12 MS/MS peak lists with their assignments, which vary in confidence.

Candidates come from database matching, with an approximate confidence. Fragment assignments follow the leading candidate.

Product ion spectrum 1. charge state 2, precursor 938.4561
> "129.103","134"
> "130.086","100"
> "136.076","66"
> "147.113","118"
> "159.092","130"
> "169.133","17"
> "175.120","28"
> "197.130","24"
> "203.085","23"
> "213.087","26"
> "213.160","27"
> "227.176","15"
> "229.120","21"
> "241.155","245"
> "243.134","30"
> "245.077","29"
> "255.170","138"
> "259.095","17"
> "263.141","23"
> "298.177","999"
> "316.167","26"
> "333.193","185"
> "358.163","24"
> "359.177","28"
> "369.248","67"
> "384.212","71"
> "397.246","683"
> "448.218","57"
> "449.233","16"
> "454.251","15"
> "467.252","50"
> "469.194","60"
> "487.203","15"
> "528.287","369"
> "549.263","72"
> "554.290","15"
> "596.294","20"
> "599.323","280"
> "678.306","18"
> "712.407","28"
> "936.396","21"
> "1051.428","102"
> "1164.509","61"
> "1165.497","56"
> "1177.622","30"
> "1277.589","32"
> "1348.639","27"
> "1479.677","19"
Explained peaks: y1 +K = 147.113; y2 +W = 333.193; y3 +D = 448.218; y4 +T = 549.263; y5 +E = 678.306; y7 +EE = 936.396; y8 +D = 1051.428; y9 +L = 1164.509; y10 +L = 1277.589; y11 +A = 1348.639; y12 +M = 1479.677; b2 +(fo)-VL = 241.155; b3 +G = 298.177; b4 +V = 397.246; b5 +M = 528.287; b6 +A = 599.323; b7 +L = 712.407; y1-H2O = 129.103; y1-NH3 = 130.086; y2-NH3 = 316.167; a2 = 213.160; a4 = 369.248; int. MA = 203.085; int. LL = 227.176; int. LD = 229.120; int. DE = 245.077; int. EE = 259.095; int. LDE = 358.163; int. GVMA = 359.177; int. LDEE = 487.203; Imm-W = 159.092
Best hit: (fo)-VLGVMALLDEEETDWK
Assignment confidence: 0.90
Calculated monoisotopic mass: 1874.8972 Da
Precursor error: +0.2 ppm
Precursor neutral mass: 1874.898 Da
Residues the ladder does not order: V1-L2

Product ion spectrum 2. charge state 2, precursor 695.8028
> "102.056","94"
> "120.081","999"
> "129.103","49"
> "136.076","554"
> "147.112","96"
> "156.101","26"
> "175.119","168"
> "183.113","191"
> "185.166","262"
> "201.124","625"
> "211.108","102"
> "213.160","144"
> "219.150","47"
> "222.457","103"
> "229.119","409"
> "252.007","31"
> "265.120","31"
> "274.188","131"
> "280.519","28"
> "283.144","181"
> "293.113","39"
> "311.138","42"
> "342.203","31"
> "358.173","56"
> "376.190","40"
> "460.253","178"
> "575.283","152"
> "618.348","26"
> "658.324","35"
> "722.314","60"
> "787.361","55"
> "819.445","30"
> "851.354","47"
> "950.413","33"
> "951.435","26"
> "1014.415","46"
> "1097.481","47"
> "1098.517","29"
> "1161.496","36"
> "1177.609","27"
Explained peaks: no ion series assigned
Best hit: not identified
Precursor neutral mass: 1389.591 Da

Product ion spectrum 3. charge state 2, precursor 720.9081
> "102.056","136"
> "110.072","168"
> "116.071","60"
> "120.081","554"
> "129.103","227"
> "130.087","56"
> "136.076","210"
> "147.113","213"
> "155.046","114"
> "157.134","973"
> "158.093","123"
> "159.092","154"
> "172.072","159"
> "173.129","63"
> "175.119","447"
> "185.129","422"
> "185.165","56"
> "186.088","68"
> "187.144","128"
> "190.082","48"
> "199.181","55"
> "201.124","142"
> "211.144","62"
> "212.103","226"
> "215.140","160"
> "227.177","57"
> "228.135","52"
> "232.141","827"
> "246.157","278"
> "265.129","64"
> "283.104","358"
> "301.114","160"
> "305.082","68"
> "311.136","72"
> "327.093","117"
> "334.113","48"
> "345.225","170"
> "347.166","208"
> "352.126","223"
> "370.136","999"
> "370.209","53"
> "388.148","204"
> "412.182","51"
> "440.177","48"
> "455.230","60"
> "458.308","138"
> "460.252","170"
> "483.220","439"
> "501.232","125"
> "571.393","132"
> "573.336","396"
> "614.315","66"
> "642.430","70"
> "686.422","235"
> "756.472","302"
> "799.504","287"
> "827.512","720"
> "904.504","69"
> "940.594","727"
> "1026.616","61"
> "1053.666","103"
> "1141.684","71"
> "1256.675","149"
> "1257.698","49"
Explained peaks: y1 +R = 175.119; y2 +A = 246.157; y3 +V = 345.225; y4 +L = 458.308; y5 +I = 571.393; y6 +A = 642.430; y7 +N = 756.472; y8 +A = 827.512; y9 +L = 940.594; b3 +(fo)-SGQ = 301.114; b4 +S = 388.148; b5 +L = 501.232; b6 +L = 614.315; y1-NH3 = 158.093; b2-H2O = 155.046; b3-H2O = 283.104; b4-H2O = 370.136; b5-H2O = 483.220; int. LA-CO = 157.134; int. SL-CO = 173.129; int. LA = 185.129; int. GQ = 186.088; int. LL-CO = 199.181; int. SL = 201.124; int. LL = 227.177; int. LANA = 370.209
Best hit: (fo)-SGQSLLANAILVAR
Assignment confidence: 0.80
Other possibilities: S(fo)GQSLLANAILVAR, probability 0.10
Same sequence; the site is what is uncertain.
Precursor neutral mass: 1439.802 Da

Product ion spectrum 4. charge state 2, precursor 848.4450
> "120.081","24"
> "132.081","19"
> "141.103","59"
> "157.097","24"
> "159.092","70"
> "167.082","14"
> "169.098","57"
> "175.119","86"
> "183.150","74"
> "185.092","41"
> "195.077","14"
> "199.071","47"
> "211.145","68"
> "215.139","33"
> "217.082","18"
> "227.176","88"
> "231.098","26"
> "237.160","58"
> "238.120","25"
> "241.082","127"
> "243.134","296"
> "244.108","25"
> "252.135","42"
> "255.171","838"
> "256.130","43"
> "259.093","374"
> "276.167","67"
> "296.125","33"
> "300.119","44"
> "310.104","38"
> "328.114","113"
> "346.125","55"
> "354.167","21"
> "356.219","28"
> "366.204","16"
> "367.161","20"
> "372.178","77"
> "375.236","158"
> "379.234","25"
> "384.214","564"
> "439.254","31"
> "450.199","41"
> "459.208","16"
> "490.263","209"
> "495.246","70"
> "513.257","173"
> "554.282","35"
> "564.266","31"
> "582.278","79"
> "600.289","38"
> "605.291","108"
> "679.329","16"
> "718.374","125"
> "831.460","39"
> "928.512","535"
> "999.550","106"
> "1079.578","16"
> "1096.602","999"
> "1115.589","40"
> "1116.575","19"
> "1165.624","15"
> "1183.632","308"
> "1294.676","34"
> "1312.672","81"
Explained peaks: y1 +R = 175.119; y2 +T = 276.167; y3 +V = 375.236; y4 +D = 490.263; y5 +D = 605.291; y6 +L = 718.374; y7 +L = 831.460; y8 +P = 928.512; y9 +A = 999.550; y10 +P = 1096.602; y11 +S = 1183.632; y12 +E = 1312.672; b2 +(fo)-IL = 255.171; b3 +E = 384.214; b4 +E = 513.257; b5 +S = 600.289; y10-NH3 = 1079.578; y11-H2O = 1165.624; y12-H2O = 1294.676; b2-H2O = 237.160; b3-H2O = 366.204; b4-H2O = 495.246; b5-H2O = 582.278; b6-H2O = 679.329; a2 = 227.176; a3 = 356.219; int. PA-CO = 141.103; int. SP-CO = 157.097; int. SP-H2O = 167.082; int. PA = 169.098; int. PL-CO = 183.150; int. SP = 185.092; int. ES-H2O = 199.071; int. PL = 211.145; int. LE-CO = 215.139; int. ES = 217.082; int. EE-CO = 231.098; int. SPA-H2O = 238.120; int. EE-H2O = 241.082; int. LE = 243.134; int. SPA = 256.130; int. EE = 259.093; int. EES-H2O = 328.114; int. EES = 346.125; int. LEE-H2O = 354.167; int. LEE = 372.178; int. PAPL = 379.234; int. PLLD = 439.254; int. LEES = 459.208; int. PLLDD = 554.282
Best hit: (fo)-ILEESPAPLLDDVTR
Assignment confidence: 0.85
Calculated monoisotopic mass: 1694.8727 Da
Precursor error: +1.6 ppm
Precursor neutral mass: 1694.875 Da
Residues the ladder does not order: I1-L2

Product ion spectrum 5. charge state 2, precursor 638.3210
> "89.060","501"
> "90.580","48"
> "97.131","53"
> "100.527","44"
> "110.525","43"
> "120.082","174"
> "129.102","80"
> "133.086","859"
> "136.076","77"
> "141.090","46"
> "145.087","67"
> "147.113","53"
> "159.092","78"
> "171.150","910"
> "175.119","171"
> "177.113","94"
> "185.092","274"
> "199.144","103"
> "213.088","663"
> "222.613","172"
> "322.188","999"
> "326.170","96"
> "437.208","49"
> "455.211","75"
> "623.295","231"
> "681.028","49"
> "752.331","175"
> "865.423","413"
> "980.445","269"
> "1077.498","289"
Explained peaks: y1 +R = 175.119; y2 +F = 322.188; y3 +D = 437.208; y4 +W = 623.295; y5 +E = 752.331; y6 +L = 865.423; y7 +D = 980.445; y8 +P = 1077.498; b2 +VV = 199.144; a2 = 171.150; int. PD-CO = 185.092; int. PD = 213.088; int. PDL = 326.170; int. PDLE = 455.211; Imm-F = 120.082; Imm-W = 159.092
Best hit: VVPDLEWDFR
Assignment confidence: 0.99
Calculated monoisotopic mass: 1274.6295 Da
Precursor error: -1.6 ppm
Precursor neutral mass: 1274.627 Da
Residues the ladder does not order: none

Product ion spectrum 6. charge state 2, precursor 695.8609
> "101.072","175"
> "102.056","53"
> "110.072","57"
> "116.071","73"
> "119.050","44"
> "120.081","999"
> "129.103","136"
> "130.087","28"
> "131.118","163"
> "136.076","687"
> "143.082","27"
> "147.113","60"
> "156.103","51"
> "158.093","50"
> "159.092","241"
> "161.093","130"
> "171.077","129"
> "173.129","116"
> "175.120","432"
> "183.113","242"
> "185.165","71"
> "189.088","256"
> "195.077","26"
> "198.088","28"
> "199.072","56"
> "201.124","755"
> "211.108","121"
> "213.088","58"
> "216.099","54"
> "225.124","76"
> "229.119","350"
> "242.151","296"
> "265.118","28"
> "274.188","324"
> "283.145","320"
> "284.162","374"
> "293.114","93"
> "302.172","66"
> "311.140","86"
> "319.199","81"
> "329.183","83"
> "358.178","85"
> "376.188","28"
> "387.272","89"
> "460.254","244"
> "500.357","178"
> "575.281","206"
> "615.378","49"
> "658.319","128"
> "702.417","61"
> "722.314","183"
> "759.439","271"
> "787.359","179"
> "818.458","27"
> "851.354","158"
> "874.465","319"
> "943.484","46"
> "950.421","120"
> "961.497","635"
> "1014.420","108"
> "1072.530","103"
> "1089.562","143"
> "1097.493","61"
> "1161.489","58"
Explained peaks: y1 +R = 175.120; y2 +V = 274.188; y3 +L = 387.272; y4 +L = 500.357; y6 +SD = 702.417; y7 +G = 759.439; y8 +N(deam) = 874.465; y9 +S = 961.497; y10 +Q = 1089.562; b2 +TS = 189.088; b3 +L = 302.172; y1-NH3 = 158.093; y9-H2O = 943.484; y10-NH3 = 1072.530; b2-H2O = 171.077; b3-H2O = 284.162; a2 = 161.093; int. SLQ = 329.183; Imm-Q = 101.072
Best hit: TSLQSN(deam)GSDLLVR
Assignment confidence: 0.99
Calculated monoisotopic mass: 1389.7100 Da
Precursor error: -2.0 ppm
Precursor neutral mass: 1389.707 Da
Residues the ladder does not order: T1-S2, S8-D9

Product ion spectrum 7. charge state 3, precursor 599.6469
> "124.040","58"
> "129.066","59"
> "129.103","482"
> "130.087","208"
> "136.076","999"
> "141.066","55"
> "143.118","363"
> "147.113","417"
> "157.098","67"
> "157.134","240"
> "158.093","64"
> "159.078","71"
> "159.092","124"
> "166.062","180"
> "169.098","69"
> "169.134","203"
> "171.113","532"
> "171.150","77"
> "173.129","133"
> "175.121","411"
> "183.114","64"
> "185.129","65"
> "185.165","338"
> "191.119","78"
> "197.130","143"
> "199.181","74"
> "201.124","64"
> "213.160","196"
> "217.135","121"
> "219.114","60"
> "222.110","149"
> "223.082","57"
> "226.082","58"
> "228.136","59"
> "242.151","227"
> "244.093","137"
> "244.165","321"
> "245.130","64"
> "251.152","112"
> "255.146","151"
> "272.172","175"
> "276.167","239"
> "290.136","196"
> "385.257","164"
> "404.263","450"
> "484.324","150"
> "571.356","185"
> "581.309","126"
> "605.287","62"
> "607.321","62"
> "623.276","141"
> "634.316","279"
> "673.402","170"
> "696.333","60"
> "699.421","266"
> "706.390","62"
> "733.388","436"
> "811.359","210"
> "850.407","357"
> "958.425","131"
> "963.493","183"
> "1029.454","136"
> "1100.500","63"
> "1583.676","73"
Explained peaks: y1 +K = 147.113; y3 +TR = 404.263; y5 +DD = 634.316; y6 +V = 733.388; b2 +DQ = 244.093; b5 +EHL = 623.276; b7 +VQ = 850.407; b8 +L = 963.493; b10 2+ +VV = 581.309; b12 2+ +DD = 696.333; y1-H2O = 129.103; y1-NH3 = 130.087; b2-H2O = 226.082
Best hit: DQEHLVQLVVDDTRK at M+2
Assignment confidence: 0.90
Calculated monoisotopic mass: 1793.9272 Da
Precursor neutral mass: 1795.919 Da (M+2 peak)
Residues the ladder does not order: D1-Q2, E3-L5, V6-Q7, T13-R14

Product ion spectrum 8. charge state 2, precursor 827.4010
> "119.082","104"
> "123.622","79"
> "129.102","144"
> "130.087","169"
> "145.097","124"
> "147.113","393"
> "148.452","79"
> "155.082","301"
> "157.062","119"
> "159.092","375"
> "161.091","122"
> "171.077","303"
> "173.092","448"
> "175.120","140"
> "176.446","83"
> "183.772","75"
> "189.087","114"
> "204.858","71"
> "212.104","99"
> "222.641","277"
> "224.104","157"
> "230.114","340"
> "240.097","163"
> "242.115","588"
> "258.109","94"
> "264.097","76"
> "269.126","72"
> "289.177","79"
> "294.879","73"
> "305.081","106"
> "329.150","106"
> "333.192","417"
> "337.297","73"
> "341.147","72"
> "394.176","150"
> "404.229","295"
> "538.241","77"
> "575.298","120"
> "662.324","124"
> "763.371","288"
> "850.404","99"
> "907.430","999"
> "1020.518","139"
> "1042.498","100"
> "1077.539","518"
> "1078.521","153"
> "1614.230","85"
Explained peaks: y1 +K = 147.113; y2 +W = 333.192; y3 +A = 404.229; y5 +GN = 575.298; y6 +S = 662.324; y7 +T = 763.371; y8 +S = 850.404; y9 +G = 907.430; y10 +L = 1020.518; y11 +G = 1077.539; b2 +AT = 173.092; b12 = 1078.521; y1-H2O = 129.102; y1-NH3 = 130.087; b2-H2O = 155.082; b3-H2O = 242.115; b4-H2O = 329.150; a2 = 145.097; int. TS-CO = 161.091; int. TS-H2O = 171.077; int. TS = 189.087; int. TQ-H2O = 212.104; int. TQ = 230.114; Imm-W = 159.092
Best hit: ATSSTQGLGSTSGNAWK at M+1
Assignment confidence: 0.99
Calculated monoisotopic mass: 1651.7802 Da
Precursor neutral mass: 1652.787 Da (M+1 peak)
Residues the ladder does not order: A1-T2, S3-Q6, G13-N14

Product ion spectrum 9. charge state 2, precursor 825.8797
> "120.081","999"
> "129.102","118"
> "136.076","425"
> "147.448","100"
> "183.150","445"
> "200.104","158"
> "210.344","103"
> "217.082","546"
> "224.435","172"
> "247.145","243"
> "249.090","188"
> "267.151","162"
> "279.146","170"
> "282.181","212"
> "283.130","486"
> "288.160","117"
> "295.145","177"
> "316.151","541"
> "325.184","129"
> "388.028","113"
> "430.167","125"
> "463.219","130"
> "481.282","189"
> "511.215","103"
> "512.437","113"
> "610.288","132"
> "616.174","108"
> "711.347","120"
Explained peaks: y2 +TY = 283.130; y3 +M(ox) = 430.167; b2 +TD = 217.082; b3 +V = 316.151; b4 +F = 463.219; b5 +F = 610.288; a3 = 288.160; int. AQ = 200.104; int. VF = 247.145; int. M(ox)T = 249.090; int. FF-CO = 267.151; int. PIA = 282.181; int. FF = 295.145; Imm-F = 120.081; Imm-Y = 136.076
Best hit: TDVFFMPIAAQM(ox)TY
Assignment confidence: 0.80
Other possibilities: TDVFFM(ox)PIAAQMTY, probability 0.10
Same sequence; the site is what is uncertain.
Precursor neutral mass: 1649.745 Da

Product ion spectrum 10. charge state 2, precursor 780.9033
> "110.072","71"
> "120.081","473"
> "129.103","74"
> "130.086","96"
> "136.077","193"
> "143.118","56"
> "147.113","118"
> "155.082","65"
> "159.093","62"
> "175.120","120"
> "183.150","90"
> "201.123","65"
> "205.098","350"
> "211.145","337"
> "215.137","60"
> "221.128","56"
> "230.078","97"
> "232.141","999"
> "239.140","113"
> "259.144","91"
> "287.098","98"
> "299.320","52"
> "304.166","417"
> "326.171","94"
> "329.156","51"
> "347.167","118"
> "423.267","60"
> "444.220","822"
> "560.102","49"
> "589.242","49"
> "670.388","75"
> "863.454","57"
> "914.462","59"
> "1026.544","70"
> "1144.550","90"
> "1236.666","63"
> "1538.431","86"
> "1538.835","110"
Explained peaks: y1 +R = 175.120; y2 +G = 232.141; y3 +N(deam) = 347.167; y4 +P = 444.220; y6 +LI = 670.388; y8 +ED = 914.462; y10 +TE = 1144.550; b2 +FG = 205.098; b3 +V = 304.166; y3-H2O = 329.156; int. IP-CO = 183.150; int. IP = 211.145; int. IPN(deam) = 326.171; Imm-F = 120.081
Best hit: FGVITEEDLIPN(deam)GR
Assignment confidence: 0.90
Calculated monoisotopic mass: 1559.7831 Da
Precursor error: +5.7 ppm
Precursor neutral mass: 1559.792 Da
Residues the ladder does not order: F1-G2, T5-E6, E7-D8

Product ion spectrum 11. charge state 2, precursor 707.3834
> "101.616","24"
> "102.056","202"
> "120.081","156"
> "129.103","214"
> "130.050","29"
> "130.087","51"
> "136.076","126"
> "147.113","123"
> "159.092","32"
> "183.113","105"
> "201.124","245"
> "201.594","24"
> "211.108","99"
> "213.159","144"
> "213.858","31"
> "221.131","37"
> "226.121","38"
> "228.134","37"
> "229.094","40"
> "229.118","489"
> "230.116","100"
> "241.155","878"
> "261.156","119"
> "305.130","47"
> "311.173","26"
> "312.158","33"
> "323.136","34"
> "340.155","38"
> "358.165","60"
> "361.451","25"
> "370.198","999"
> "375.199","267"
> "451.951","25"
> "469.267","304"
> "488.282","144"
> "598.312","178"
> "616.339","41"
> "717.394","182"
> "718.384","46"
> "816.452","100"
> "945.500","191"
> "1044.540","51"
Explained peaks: y1 +K = 147.113; y2 +N = 261.156; y3 +N = 375.199; y4 +L = 488.282; y5 +Q = 616.339; y6 +T = 717.394; y7 +V = 816.452; y8 +E = 945.500; b2 +(fo)-IV = 241.155; b3 +E = 370.198; b4 +V = 469.267; b5 +E = 598.312; y1-H2O = 129.103; y1-NH3 = 130.087; a2 = 213.159; int. VT-H2O = 183.113; int. VT = 201.124; int. VE-H2O = 211.108; int. LN = 228.134; int. NN = 229.094; int. VE = 229.118; int. TQ = 230.116; Imm-E = 102.056
Best hit: (fo)-IVEVEVTQLNNK
Assignment confidence: 0.90
Calculated monoisotopic mass: 1412.7511 Da
Precursor error: +0.8 ppm
Precursor neutral mass: 1412.752 Da
Residues the ladder does not order: I1-V2

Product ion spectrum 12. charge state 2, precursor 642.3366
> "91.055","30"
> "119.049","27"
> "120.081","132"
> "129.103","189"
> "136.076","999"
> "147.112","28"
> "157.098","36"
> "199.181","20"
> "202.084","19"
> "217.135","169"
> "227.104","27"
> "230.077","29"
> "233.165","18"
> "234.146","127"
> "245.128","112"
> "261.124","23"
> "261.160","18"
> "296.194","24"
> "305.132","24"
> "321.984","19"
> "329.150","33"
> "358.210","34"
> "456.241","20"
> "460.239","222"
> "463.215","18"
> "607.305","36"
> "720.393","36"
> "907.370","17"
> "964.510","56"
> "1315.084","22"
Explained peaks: y1 +K = 147.112; y2 +S = 234.146; y4 +PE = 460.239; y5 +F = 607.305; y6 +L = 720.393; y8 +PF = 964.510; b2 +GV = 157.098; a2 = 129.103; int. PF-CO = 217.135; int. PE = 227.104; int. FL-CO = 233.165; int. PF = 245.128; int. YP = 261.124; int. FL = 261.160; int. PFL = 358.210; Imm-F = 120.081; Imm-Y = 136.076
Best hit: GVYPFLFPESK
Assignment confidence: 0.99
Calculated monoisotopic mass: 1282.6598 Da
Precursor error: -0.9 ppm
Precursor neutral mass: 1282.659 Da
Residues the ladder does not order: G1-V2, P4-F5, P8-E9

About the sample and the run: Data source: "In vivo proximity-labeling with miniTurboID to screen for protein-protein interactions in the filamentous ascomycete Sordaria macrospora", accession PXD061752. Taxonomy: Sordaria macrospora. Protease: trypsin. The mass spectrometer was Q Exactive HF. Fragment peaks have been charge-reduced to 1+ wherever their charge could be determined.